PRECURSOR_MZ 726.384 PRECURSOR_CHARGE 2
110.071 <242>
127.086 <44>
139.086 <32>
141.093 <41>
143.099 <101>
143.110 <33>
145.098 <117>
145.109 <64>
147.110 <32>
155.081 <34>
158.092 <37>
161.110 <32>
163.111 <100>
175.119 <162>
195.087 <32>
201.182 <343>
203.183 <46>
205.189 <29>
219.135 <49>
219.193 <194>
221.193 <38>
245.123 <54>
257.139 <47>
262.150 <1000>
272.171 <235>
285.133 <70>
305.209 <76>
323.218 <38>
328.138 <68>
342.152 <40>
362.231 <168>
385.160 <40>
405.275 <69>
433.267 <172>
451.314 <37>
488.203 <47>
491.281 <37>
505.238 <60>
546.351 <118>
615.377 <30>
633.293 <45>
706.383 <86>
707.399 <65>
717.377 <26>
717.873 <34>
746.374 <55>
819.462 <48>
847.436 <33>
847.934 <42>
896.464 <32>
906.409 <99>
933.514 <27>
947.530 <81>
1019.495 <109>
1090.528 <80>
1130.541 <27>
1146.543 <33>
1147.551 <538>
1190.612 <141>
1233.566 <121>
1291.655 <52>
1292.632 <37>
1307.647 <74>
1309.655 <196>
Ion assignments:
175.119: y1
262.150: y2
505.238: y5
633.293: y6
746.374: y7
906.409: y8
1019.495: y9
1090.528: y10
362.231: b1
433.267: b2
546.351: b3
706.383: b4
819.462: b5
947.530: b6
1190.612: b9
158.092: y1-NH3
245.123: y2-NH3
488.203: y5-NH3
405.275: a2
717.377: parent-H2O++
717.873: parent-NH3++
Plausible peptides:
- [+304.2054]-GALC[+57.0215]LQAGDSR, probability 99%
Elemental formula: C52[13C]7H102N19[15N]O20S
Explained intensity: 43%
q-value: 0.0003
From protein: Peroxinectin (C7M84_016595, A0A3R7QF35)
Location: 440-450
Precursor neutral mass: 1450.753 Da
Residues whose order the peaks leave open: A7-D9

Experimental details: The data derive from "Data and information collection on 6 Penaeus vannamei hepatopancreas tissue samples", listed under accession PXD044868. Sample species: Penaeus vannamei. Sample details: material: hepatopancreas; treatment: white spot syndrome virus infection; time: 12 h post infection. Proteins were digested with trypsin. Measured on Q Exactive HF.